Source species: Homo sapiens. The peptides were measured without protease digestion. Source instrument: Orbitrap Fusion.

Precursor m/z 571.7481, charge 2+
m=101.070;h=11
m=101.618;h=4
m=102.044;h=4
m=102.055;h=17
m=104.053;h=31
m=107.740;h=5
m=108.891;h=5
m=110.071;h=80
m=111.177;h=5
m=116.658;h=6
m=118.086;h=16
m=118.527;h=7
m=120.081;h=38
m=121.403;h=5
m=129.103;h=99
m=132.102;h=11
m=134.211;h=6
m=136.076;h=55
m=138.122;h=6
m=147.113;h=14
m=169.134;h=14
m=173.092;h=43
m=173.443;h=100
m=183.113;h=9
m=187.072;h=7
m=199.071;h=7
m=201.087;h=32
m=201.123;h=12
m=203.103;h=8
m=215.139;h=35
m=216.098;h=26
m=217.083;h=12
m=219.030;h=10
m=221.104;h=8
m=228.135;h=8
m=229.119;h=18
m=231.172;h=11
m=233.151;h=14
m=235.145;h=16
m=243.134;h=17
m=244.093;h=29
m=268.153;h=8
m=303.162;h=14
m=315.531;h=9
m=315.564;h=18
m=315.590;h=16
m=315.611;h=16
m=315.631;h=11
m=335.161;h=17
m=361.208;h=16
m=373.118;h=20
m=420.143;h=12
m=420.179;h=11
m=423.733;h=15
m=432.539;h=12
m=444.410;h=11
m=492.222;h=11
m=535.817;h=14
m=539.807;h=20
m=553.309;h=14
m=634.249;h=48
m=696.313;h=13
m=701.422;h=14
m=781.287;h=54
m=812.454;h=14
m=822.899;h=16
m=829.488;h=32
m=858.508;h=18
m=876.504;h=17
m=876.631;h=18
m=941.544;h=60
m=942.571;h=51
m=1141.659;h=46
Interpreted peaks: 781.287 [b7]; 634.249 [b6]; 120.081 [imm(F)]; 104.053 [imm(M)]; 244.093 [b2]; 216.098 [a2]; 102.055 [imm(E)]; 118.086 [y1]; 231.172 [y2]
Candidates, best first: {"NEFEGGM[Oxidation]MLV": "probable, 90%", "NEFEGGMM[Oxidation]LV": "unlikely, 5%"}
The doubt is over which residue is modified.
Chemical formula: C48H75N11O17S2 | Monoisotopic mass: 1141.4784 Da | Error: +2.9 ppm | Intensity explained: 18% | Bond coverage: 5 of 9 | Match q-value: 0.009 | Stretches of unproven order: N1-E2, F3-G6